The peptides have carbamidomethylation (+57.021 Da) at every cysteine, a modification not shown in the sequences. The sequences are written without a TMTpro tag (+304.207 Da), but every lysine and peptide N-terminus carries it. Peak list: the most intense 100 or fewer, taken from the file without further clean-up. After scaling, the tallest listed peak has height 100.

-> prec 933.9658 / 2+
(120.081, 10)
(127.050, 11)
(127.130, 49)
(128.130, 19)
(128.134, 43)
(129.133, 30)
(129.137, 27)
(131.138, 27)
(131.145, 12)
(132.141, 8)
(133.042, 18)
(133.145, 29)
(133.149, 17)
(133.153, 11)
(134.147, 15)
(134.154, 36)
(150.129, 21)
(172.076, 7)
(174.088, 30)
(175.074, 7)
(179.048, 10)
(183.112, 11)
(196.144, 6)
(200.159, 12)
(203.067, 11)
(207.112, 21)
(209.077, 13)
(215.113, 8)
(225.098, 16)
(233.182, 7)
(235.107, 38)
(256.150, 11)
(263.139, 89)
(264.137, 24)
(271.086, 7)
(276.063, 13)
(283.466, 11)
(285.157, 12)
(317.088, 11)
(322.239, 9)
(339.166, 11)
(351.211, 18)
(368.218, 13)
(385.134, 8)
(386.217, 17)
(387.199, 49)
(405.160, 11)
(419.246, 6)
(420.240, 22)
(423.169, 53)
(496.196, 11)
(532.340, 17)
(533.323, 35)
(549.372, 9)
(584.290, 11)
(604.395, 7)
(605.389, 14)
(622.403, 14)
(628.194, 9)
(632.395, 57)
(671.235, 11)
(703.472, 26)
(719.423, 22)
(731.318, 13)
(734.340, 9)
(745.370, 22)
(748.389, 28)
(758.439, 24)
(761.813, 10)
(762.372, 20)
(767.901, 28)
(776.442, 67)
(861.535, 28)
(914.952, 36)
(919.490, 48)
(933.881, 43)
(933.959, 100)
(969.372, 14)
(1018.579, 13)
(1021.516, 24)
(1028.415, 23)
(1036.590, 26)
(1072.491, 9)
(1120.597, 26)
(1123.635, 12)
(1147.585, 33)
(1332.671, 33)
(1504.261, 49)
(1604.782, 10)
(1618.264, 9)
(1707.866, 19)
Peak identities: F immonium = 120.081 | tag reporter = 127.130 | tag reporter = 128.130 | tag reporter = 128.134 | tag reporter = 129.133 | tag reporter = 129.137 | tag reporter = 131.138 | tag reporter = 131.145 | tag reporter = 132.141 | C(cam) immonium = 133.042 | tag reporter = 133.145 | tag reporter = 133.149 | tag reporter = 133.153 | tag reporter = 134.147 | tag reporter = 134.154 | y2+ = 263.139 | y3-H2O+ = 405.160 | b1+ = 420.240 | y3+ = 423.169 | b2+ = 533.323 | a3+ = 604.395 | b3+ = 632.395 | b4+ = 719.423 | b5-H2O+ = 758.439 | b5+ = 776.442 | precursor++ = 933.959 | b7-H2O+ = 1018.579 | b7+ = 1036.590 | b8+ = 1123.635 | b12+ = 1604.782
Proposed peptides: {"DLVSGLFSFSSCPF": "99%"}
PTMs: only the fixed ones
Elemental formula: C80[13C]7H128N16[15N]2O25S
Mass error: -1.3 ppm
Protein: Ectonucleoside triphosphate diphosphohydrolase 2 (ENTPD2, Q9Y5L3)
Residues: 312-325
Taxon: Homo sapiens

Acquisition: The sample derives from Homo sapiens. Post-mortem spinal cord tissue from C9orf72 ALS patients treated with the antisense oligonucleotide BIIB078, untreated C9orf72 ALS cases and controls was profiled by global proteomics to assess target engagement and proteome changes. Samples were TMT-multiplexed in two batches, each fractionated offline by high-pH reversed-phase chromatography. Recorded for this sample: run type: fraction series; material: spinal cord tissue; extract: high-pH reversed-phase peptide fraction; fraction: 28. Proteolysis: trypsin. The instrument was Orbitrap Astral, and the fragmentation method was HCD.